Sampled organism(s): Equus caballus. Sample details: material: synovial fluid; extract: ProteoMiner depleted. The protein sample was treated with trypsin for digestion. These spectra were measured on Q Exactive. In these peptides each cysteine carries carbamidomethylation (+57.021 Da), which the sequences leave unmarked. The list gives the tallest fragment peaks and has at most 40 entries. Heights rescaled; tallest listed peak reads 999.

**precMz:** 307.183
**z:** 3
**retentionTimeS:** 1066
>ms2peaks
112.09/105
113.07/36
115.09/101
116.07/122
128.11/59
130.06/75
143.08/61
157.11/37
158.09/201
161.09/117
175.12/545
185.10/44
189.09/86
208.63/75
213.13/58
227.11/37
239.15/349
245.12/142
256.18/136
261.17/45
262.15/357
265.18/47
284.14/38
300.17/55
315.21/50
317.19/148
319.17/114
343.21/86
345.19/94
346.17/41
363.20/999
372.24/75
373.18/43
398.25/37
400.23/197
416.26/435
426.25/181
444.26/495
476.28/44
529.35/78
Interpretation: VRSTITSR
Estimated probability: 99%
Formula: C37H70N14O13; Calculated mass: 918.5247 Da; Explained intensity: 74%
Ion assignments:
112.09  imm(R-NH3)
157.11  y1-H2O
158.09  y1-NH3
161.09  ST-CO internal
175.12  y1
189.09  ST internal
239.15  b2-NH3
245.12  y2-NH3
256.18  b2
262.15  y2
315.21  a3
343.21  b3
345.19  y3-H2O
346.17  y3-NH3
363.20  y3
416.26  a4
426.25  b4-H2O
444.26  b4
476.28  y4